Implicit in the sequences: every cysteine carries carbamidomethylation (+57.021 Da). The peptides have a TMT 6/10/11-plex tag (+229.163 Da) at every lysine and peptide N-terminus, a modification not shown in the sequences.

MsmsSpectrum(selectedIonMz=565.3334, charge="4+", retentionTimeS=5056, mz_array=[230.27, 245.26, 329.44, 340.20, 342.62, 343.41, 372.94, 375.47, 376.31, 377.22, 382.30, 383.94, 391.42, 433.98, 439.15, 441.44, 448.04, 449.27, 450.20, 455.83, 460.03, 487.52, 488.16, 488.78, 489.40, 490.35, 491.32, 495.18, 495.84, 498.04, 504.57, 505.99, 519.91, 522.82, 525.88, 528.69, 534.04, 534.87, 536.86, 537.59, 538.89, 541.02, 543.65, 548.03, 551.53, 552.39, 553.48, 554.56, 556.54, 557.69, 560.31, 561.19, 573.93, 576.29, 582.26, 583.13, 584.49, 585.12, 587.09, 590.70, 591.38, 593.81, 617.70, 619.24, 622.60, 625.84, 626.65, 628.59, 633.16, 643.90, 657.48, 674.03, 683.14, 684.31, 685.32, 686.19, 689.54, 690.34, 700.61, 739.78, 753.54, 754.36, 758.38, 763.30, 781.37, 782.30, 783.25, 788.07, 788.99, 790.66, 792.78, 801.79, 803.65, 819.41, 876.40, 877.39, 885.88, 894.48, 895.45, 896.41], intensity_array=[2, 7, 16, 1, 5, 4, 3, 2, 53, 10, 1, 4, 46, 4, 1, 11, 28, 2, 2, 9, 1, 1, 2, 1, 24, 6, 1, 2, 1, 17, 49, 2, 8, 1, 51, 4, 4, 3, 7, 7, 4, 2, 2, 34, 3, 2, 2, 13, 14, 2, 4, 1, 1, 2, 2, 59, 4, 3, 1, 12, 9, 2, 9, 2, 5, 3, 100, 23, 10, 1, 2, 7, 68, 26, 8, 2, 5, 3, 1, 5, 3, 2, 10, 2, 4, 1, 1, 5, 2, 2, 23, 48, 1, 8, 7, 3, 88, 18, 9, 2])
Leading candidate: LPEDPLLSGLLDSPALK with a sodium ion in place of a proton (+21.982 Da); the site is not settled [0.90]
Source protein: Fatty acid synthase (FASN, P49327)
Location: 1209-1225
Species: Homo sapiens
Measured neutral mass: 2257.304 Da
Identified fragments:
329.44	y4^2+
376.31	y1
377.22	y1 13C
391.42	b5^2+
441.44	y6^2+
489.40	y2
490.35	y2 13C
498.04	y7^2+
548.03	b8^2+
554.56	y8^2+
560.31	y3
561.19	y3 13C
576.29	b9^2+
583.13	y9^2+
626.65	y10^2+
633.16	b10^2+
683.14	y11^2+
689.54	b11^2+
758.38	b12^2+
781.37	b5
782.30	b5 13C
788.07	y13^2+
801.79	b13^2+
885.88	b15^2+
894.48	b6
895.45	b6 13C

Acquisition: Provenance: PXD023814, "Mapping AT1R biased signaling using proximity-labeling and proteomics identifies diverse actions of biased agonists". organism=Homo sapiens. Recorded for this sample: material: cells (streptavidin-enriched proximity-labeled proteins); genotype: doxycycline-inducible AT1R-APEX overexpression; extract: biotin-streptavidin enrichment; method: TMT multiplexed labeling, Orbitrap. For digestion, trypsin was used. Peptide fragmentation: CID. Fragments were measured at unit resolution, so match them within 0.5 m/z.